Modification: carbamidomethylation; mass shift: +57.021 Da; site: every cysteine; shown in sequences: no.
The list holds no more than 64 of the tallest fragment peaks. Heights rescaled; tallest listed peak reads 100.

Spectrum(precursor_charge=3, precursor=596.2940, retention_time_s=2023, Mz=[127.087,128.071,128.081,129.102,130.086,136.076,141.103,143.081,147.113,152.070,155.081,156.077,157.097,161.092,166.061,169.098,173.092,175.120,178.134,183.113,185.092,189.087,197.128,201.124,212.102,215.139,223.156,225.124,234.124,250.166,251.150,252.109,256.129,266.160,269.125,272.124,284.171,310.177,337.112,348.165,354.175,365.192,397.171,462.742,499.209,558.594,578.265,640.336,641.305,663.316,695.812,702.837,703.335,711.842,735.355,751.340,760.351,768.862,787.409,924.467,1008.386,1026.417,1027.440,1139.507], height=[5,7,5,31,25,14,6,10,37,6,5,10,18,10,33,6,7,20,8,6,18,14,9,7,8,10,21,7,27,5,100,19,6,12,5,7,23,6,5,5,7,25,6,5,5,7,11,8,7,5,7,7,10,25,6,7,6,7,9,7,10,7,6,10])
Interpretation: LHNPGSEQHFENIHK
P(correct): 99%
Calculated monoisotopic mass: 1785.8547 Da
Mass error: +3.1 ppm
Intensity explained: 54%
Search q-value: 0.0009
Observed mass: 1785.860 Da
Residues whose order the peaks leave open: G5-Q8, E11-N12
Peak assignments:
- b2, 251.150
- y1, 147.113
- y1-H2O, 129.102
- y1-NH3, 130.086
- y12²⁺, 711.842
- b3, 365.192
- y2, 284.171
- a2, 223.156
- int HN, 252.109
- y2-H2O, 266.160
- y12-NH3²⁺, 703.335
- y6, 787.409
- int NP, 212.102
- y5, 640.336
- y13²⁺, 768.862
- y7, 924.467
- y14³⁺, 558.594
- b12²⁺, 695.812
- y12-H2O²⁺, 702.837
- y13-NH3²⁺, 760.351
- int PG-CO, 127.087
- b3-NH3, 348.165
- int PG, 155.081
- y11²⁺, 663.316
- int NPG, 269.125
- y7²⁺, 462.742

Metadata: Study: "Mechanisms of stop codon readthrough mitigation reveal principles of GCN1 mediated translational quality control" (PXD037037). The study covers Caenorhabditis elegans and Homo sapiens. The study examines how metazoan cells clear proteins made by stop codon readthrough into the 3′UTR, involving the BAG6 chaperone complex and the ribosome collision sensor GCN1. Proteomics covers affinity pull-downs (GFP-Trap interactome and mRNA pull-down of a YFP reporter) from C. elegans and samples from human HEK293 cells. Peptides were generated by digestion with trypsin. Instrument = Q Exactive HF; fragmentation = HCD.